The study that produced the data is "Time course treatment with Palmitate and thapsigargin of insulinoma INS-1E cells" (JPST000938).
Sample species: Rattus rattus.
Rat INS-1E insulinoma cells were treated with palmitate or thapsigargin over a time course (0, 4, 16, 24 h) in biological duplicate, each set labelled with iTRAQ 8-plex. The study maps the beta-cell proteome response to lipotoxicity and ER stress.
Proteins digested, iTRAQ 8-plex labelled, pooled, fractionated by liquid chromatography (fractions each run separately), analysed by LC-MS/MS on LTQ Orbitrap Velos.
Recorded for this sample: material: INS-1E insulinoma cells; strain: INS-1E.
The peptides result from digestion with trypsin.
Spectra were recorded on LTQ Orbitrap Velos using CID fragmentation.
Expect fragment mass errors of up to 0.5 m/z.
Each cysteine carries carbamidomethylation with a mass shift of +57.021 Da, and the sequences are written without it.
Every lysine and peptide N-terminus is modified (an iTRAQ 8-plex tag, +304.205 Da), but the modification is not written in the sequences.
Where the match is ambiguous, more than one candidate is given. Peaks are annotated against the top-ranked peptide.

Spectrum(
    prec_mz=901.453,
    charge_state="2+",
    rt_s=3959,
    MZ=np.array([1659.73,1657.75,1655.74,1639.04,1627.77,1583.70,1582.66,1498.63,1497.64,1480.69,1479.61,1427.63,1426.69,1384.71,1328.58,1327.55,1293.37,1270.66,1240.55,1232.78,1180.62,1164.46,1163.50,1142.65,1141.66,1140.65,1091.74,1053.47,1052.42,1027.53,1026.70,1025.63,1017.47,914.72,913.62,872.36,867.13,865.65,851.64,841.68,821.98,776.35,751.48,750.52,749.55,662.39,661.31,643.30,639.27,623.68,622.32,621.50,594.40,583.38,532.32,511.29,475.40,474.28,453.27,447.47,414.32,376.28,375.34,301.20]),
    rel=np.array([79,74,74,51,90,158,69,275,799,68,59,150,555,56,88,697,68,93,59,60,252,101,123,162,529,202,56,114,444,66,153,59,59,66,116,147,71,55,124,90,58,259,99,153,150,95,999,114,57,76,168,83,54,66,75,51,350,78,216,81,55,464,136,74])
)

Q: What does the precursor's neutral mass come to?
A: 1800.891 Da, obtained as 2 × (m/z − 1.00728).

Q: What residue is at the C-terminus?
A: Arginine, symbol R.

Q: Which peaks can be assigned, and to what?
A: y5 661.31, y10 1327.55, y11 1426.69, b7 1141.66, b1 376.28, y8 1052.42, b2 475.40, y6 776.35, y9 1180.62, b3 622.32, b7 isotope 1142.65, b6 1026.70, b4 750.52, y11 isotope 1427.63, y7-NH3 872.36, y9-NH3 1163.50, b5 913.62, y8 isotope 1053.47, y5-H2O 643.30, y9-NH3 isotope 1164.46, y5 isotope 662.39, b8 1270.66, b11 1627.77, y10 isotope 1328.58, a2 447.47, y4 532.32, b5 isotope 914.72, b6 isotope 1027.53, b9 1384.71, a3 594.40

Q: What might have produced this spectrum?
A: AVFQYIDENQDR
How sure: secure

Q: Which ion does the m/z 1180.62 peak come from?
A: It is y9 at m/z 1180.62: the last 9 residues (QYIDENQDR), charge 1+.